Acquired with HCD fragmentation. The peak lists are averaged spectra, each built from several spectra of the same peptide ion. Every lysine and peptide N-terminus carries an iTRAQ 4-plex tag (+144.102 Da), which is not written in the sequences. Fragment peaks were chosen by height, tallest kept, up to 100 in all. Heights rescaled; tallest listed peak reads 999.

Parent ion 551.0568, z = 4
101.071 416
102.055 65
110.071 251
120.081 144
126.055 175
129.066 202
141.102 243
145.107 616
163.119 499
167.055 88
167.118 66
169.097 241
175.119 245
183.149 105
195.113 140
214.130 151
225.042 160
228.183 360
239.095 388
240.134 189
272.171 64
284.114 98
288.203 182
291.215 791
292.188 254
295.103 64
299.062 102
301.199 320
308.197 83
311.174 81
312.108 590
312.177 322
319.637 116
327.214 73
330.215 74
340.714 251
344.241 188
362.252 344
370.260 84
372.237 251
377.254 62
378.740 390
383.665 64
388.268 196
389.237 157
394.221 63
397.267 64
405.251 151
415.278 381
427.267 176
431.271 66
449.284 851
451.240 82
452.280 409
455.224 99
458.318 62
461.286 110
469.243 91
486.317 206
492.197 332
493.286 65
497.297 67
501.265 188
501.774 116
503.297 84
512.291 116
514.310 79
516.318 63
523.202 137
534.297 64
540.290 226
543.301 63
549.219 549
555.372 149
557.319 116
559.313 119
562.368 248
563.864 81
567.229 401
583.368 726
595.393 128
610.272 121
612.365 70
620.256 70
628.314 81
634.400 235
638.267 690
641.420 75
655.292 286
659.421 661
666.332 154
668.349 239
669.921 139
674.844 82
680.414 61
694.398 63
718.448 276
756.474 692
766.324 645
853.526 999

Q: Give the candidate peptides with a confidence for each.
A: S[Phospho]PTGAQPAAAKPPPLSAK (99%)

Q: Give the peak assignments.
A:
* 101.07 = imm Q
* 129.07 = internal GA
* 141.10 = internal PA-CO
* 145.11 = tag ion
* 167.12 = internal PP-CO
* 169.10 = internal PA
* 195.11 = internal PP
* 240.13 = internal PAA
* 284.11 = a_1
* 291.22 = y_1
* 308.20 = internal PPL
* 311.17 = internal PAAA
* 312.11 = b_1
* 330.22 = y_5²⁺
* 344.24 = y_2-H2O
* 362.25 = y_2
* 370.26 = internal KP
* 378.74 = y_6²⁺
* 405.25 = internal PPPL
* 415.28 = internal AAK
* 427.27 = y_7²⁺
* 431.27 = y_3-H2O
* 449.28 = y_3
* 455.22 = internal PTGAQ
* 486.32 = internal AAAK
* 492.20 = b_3-H2O
* 540.29 = b_5-H3PO4
* 549.22 = b_4-H2O
* 562.37 = y_4
* 567.23 = b_4
* 583.37 = internal PAAAK
* 610.27 = a_5
* 620.26 = b_5-H2O
* 634.40 = y_10²⁺
* 638.27 = b_5
* 659.42 = y_5
* 666.33 = b_11-NH3²⁺
* 668.35 = b_6-H3PO4
* 669.92 = y_11²⁺
* 674.84 = b_11²⁺
* 680.41 = internal PAAAKP
* 718.45 = y_12²⁺
* 756.47 = y_6
* 766.32 = b_6
* 853.53 = y_7

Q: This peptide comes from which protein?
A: Interferon regulatory factor 2-binding protein 2 (Irf2bp2, E9Q1P8), residues 71 to 88.

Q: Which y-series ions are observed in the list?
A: y1, y2, y3, y4, y5, y6, y7, y10, y11 and y12.

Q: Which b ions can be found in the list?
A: b1, b4, b5, b6 and b11.

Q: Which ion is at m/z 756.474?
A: mz=756.474; ion=y_6; description=the last 6 residues (PPLSAK), charge 1+